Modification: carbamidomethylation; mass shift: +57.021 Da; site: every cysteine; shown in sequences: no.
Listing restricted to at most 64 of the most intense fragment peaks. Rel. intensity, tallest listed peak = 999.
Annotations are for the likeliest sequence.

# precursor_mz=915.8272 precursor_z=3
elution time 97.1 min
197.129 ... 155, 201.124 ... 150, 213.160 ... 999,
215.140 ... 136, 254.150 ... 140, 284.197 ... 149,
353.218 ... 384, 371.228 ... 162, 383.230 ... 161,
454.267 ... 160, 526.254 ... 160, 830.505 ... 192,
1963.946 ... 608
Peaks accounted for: 830.505 (y7+) | 213.160 (b2+) | 284.197 (b3+) | 371.228 (b4+) | 201.124 (y2-NH3+) | 353.218 (b4-H2O+) | 197.129 (int(VP)) | 215.140 (int(IT)) | 526.254 (int(PVEEA))
Possible peptides:
1) IVASITVVPVEEAFTDEDIRTLEAK (confidence 0.60)
Observed mass: 2744.460 Da

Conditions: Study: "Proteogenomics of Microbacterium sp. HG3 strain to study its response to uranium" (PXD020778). Derived from Microbacterium sp. Recorded for this sample: strain: HG3. Peptides were generated by digestion with trypsin. These spectra were measured on Q Exactive HF.